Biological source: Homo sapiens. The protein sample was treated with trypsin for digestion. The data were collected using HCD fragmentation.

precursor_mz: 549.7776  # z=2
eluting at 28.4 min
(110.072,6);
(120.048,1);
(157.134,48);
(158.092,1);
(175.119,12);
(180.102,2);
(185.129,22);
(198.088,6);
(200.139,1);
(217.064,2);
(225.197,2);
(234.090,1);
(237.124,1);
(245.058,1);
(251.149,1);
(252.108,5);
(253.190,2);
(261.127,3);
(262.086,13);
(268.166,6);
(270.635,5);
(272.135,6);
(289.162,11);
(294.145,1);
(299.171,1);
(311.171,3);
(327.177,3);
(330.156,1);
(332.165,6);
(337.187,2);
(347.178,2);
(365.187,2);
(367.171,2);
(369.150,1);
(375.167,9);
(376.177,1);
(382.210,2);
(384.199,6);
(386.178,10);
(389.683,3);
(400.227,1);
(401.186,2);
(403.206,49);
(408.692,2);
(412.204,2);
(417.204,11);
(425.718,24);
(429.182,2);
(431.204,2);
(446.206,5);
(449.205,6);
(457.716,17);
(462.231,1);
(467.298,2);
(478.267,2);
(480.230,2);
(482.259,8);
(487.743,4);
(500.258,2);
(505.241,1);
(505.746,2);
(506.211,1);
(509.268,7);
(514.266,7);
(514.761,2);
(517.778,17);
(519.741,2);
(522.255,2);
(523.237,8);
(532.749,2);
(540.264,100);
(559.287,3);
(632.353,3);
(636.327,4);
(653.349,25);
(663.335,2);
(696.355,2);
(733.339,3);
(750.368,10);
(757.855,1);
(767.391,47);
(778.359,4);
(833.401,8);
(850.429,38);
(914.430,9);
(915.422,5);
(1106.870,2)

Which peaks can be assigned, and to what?
175.119 (y1) | 289.162 (y2) | 403.206 (y3) | 540.264 (y4) | 270.635 (y4^2) | 653.349 (y5) | 327.177 (y5^2) | 767.391 (y6) | 384.199 (y6^2) | 914.430 (y7) | 457.716 (y7^2) | 185.129 (b2) | 332.165 (b3) | 446.206 (b4) | 559.287 (b5) | 696.355 (b6) | 158.092 (y1-NH3) | 272.135 (y2-NH3) | 386.178 (y3-NH3) | 522.255 (y4-H2O) | 523.237 (y4-NH3) | 636.327 (y5-NH3) | 750.368 (y6-NH3) | 850.429 (y7-CH4SO) | 425.718 (y7-CH4SO^2) | 449.205 (y7-NH3^2) | 505.746 (y8-NH3^2) | 268.166 (b3-CH4SO) | 382.210 (b4-CH4SO) | 429.182 (b4-NH3) | 632.353 (b6-CH4SO) | 157.134 (a2) | 517.778 (prec-CH4SO^2) | 234.090 (internal-M(+15.99)N-CO) | 251.149 (internal-LH) | 252.108 (internal-HN) | 261.127 (internal-LM(+15.99)) | 262.086 (internal-M(+15.99)N) | 110.072 (imm(H))

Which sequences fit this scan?
ALM(+15.99)NLHNNR, confident, 99%

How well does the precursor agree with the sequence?
A theoretical m/z of 549.7773 puts the error at +0.6 ppm.

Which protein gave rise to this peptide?
Protein Wnt-2 (WNT2, P09544), residues 184 to 192 (shared; other genes: 2).